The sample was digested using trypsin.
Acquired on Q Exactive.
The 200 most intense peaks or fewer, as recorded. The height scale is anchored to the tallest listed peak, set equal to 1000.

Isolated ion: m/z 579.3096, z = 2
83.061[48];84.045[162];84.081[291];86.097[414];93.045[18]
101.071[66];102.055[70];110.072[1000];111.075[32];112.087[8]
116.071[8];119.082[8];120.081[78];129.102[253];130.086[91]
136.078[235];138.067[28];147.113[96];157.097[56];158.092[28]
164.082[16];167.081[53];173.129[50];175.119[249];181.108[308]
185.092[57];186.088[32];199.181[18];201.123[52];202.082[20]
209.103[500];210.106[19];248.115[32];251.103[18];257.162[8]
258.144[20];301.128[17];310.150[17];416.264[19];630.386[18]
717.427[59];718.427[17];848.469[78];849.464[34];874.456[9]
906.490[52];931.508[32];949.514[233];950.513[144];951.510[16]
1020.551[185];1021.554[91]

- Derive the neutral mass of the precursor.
  Computed: 1156.605 Da. Method: (m/z − 1.00728) × 2.

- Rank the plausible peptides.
  HATMSGLSVVR
Conf.: 99%
Other possibilities: none

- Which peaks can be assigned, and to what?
  110.072 imm. H, 209.103 b2, 86.097 imm. L/I, 181.108 a2, 175.119 y1, 949.514 y9, 1020.551 y10, 950.513 y9 iso1, 1021.554 y10 iso1, 848.469 y8, 717.427 y7, 201.123 internal LS, 173.129 internal LS-CO, 849.464 y8 iso1, 931.508 y9-H2O, 111.075 imm. H iso1, 158.092 y1-NH3, 258.144 internal SGL, 210.106 b2 iso1, 630.386 y6, 310.150 b3, 718.427 y7 iso1, 951.510 y9 iso2, 112.087 imm. R-NH3, 257.162 y2-NH3

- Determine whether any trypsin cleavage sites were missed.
  Missed cleavages: none.

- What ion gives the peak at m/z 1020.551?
  Ion y10 is the peak at m/z 1020.551: the last 10 residues (ATMSGLSVVR), charge 1+.

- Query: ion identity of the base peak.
  m/z 110.072 is due to imm. H, that is, the immonium ion of histidine.

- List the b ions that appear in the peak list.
  b2 and b3.